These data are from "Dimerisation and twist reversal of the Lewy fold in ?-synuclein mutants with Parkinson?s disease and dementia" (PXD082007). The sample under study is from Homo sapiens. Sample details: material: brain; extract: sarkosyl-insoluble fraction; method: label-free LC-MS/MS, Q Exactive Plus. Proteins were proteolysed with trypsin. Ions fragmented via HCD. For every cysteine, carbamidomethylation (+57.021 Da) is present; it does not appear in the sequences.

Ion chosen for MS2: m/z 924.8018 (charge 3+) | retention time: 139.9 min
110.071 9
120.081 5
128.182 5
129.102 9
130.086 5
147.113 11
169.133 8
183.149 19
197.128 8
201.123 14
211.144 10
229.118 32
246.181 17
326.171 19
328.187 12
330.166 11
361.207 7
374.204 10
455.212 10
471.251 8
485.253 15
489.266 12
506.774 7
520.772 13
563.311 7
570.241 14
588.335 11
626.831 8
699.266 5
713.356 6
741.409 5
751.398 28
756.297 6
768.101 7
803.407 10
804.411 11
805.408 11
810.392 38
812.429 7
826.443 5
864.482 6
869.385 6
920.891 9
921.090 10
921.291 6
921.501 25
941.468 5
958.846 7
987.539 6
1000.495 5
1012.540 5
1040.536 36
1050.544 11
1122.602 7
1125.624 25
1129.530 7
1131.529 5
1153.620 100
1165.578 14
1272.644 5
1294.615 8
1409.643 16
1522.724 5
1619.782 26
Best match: VEVVEERQAIPLDEN[+0.9840]EGIYVQDVK - confident
PTMs: deamidation on N15 | Molecular formula: C121H194N30O44 | Calculated monoisotopic mass: 2771.3865 Da | Mass error: -1.1 ppm | Bond coverage: 18 of 23 | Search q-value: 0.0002 | Neutral mass: 2771.384 Da
Peak labels:
147.11: y1
246.18: y2
361.21: y3
489.27: y4
588.34: y5
751.40: y6
864.48: y7
921.50: y8
1050.54: y9
1165.58: y10
1294.62: y11
1409.64: y12
1522.72: y13
1619.78: y14
810.39: y14²⁺
1272.64: y22²⁺
229.12: b2
328.19: b3
485.25: b8²⁺
1040.54: b9
520.77: b9²⁺
1153.62: b10
804.41: b14²⁺
129.10: y1-H2O
130.09: y1-NH3
471.25: y4-H2O
201.12: a2
1012.54: a9
1125.62: a10
183.15: internal IP-CO
211.14: internal IP
326.17: internal PLD
455.21: internal PLDE
570.24: internal PLDEN[+0.9840]